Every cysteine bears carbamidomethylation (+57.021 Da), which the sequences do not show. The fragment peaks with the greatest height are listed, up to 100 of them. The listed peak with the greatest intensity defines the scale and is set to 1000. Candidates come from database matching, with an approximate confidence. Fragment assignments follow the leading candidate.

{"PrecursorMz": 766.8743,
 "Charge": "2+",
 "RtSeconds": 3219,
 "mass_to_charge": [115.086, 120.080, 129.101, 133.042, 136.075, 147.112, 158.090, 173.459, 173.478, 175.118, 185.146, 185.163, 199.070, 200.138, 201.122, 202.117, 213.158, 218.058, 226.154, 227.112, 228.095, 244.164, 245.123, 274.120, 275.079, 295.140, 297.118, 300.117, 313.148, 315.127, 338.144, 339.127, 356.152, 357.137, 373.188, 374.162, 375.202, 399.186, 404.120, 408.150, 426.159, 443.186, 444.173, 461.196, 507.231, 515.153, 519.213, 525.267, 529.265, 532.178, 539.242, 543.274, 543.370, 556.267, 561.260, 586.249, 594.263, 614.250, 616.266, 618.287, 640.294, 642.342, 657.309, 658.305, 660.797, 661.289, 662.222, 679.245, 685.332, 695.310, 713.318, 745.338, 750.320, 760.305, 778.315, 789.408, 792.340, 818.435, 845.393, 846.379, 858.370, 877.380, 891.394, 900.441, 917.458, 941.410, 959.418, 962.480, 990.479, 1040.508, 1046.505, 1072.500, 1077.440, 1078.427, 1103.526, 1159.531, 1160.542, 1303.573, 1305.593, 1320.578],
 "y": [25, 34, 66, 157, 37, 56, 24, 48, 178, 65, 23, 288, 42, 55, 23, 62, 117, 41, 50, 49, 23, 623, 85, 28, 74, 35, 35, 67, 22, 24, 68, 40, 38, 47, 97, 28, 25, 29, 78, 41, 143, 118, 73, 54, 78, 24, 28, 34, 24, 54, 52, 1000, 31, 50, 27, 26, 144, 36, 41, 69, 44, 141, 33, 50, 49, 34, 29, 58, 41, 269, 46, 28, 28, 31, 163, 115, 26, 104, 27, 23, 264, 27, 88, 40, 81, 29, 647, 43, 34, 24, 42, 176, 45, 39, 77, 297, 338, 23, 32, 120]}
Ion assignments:
147.112 → y1 +K
244.164 → y2 +P
543.274 → y5 +PSD
642.342 → y6 +V
789.408 → y7 +F
917.458 → y8 +Q
1046.505 → y9 +E
1103.526 → y10 +G
1160.542 → y11 +G
1320.578 → y12 +C
660.797 → y12(2+)
213.158 → b2 +VL
373.188 → b3 +C
616.266 → b6 +GGE
891.394 → b8 +QF
129.101 → y1-H2O
226.154 → y2-H2O
525.267 → y5-H2O
900.441 → y8-NH3
185.163 → a2
275.079 → int CGG
297.118 → int GEQ-H2O
300.117 → int PSD
315.127 → int GEQ
375.202 → int QFV
399.186 → int VPSD
404.120 → int CGGE
120.080 → immonium F
133.042 → immonium C(cam)
Best candidate: VLCGGEQFVPSDPK
How sure: very high
Molecular formula: C67H105N17O22S
Error: -0.0 ppm
Intensity explained: 45%
Backbone bonds with an ion: 10 of 13
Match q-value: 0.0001
Neutral mass: 1531.734 Da
Order not shown by the fragments: V1-L2, P10-D12

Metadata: Source organism: Labeo rohita. Sample details: material: intestine tissue; treatment: vehicle (PBS injection); time: 48 hours post infection. Digestion protease: trypsin. Fragmentation by HCD; spectra measured on Orbitrap Fusion.